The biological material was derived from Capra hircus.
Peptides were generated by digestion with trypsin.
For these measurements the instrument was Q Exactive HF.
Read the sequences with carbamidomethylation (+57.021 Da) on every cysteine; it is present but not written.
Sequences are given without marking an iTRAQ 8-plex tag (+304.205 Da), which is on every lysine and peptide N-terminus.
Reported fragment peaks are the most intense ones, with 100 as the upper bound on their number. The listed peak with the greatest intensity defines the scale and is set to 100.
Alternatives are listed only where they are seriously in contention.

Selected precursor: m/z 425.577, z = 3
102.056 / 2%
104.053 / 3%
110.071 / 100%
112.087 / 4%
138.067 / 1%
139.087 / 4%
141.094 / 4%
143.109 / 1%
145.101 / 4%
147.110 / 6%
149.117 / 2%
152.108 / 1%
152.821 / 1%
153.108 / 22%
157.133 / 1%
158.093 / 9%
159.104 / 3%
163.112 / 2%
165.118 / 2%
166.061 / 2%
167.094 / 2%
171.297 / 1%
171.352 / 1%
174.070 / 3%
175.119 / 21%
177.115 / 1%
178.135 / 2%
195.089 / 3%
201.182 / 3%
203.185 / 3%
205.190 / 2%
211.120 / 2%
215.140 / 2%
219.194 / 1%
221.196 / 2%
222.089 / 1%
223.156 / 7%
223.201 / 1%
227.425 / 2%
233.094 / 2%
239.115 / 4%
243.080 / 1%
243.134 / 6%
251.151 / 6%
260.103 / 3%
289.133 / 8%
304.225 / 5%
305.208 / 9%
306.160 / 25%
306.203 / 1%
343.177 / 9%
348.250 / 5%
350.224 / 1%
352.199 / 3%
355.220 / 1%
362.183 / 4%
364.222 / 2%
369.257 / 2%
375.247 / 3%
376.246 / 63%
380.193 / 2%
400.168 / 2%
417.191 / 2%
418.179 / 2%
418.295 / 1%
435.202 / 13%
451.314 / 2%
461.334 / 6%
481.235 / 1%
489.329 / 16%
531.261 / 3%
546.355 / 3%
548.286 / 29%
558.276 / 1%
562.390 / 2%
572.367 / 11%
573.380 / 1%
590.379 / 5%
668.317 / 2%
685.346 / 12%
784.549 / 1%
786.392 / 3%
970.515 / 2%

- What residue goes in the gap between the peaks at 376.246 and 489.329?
  Gap 113.083: leucine or isoleucine (L/I), residue mass 113.084.

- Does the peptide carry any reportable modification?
  No.

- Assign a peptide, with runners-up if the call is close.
  ALTHLEMR [0.99]

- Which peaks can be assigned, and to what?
  immonium E = 102.056; immonium M = 104.053; immonium H = 110.071; immonium R-NH3 = 112.087; y1-NH3 = 158.093; y1 = 175.119; TH-CO internal = 211.120; LT internal = 215.140; HL-CO internal = 223.156; TH internal = 239.115; LE internal = 243.134; HL internal = 251.151; y2-NH3 = 289.133; y2 = 306.160; y5 2+ = 343.177; a1 = 348.250; LTH internal = 352.199; b4-H2O 2+ = 355.220; HLE-H2O internal = 362.183; b4 2+ = 364.222; b1 = 376.246; HLE internal = 380.193; y3-H2O = 417.191; y3-NH3 = 418.179; y3 = 435.202; a2 = 461.334; b2 = 489.329; y4-NH3 = 531.261; y4 = 548.286; a3 = 562.390; b3-H2O = 572.367; b3 = 590.379; y5-NH3 = 668.317; y5 = 685.346; y6 = 786.392

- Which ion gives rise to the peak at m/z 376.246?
  m/z 376.246 is labelled b1, which refers to the first residue (A), charge 1+.